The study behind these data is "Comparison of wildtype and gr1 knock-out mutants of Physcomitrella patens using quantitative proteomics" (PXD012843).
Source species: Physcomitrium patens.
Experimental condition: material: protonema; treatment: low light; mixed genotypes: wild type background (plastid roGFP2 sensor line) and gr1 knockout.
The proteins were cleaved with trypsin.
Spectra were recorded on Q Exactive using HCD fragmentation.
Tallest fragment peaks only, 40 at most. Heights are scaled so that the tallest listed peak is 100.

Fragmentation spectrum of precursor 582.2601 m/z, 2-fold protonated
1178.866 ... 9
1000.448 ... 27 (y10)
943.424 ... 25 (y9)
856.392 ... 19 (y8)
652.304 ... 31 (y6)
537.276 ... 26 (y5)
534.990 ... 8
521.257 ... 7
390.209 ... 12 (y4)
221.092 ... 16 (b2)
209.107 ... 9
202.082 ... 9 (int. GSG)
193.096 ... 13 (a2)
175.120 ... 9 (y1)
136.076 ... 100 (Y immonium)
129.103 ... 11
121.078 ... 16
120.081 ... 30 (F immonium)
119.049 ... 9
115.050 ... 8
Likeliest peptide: YGSGFDFSAGR
Probability: 99%
PTMs: none
Chemical formula: C52H70N14O17
Calculated mass: 1162.5043 Da
Mass error: +1.1 ppm
Share of listed intensity explained: 80%
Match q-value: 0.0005
Protein: NADP-dependent oxidoreductase domain-containing protein (LOC112284227, A9TD50)
Residues: 91-101
Protein's organism: Physcomitrium patens
Measured neutral mass: 1162.506 Da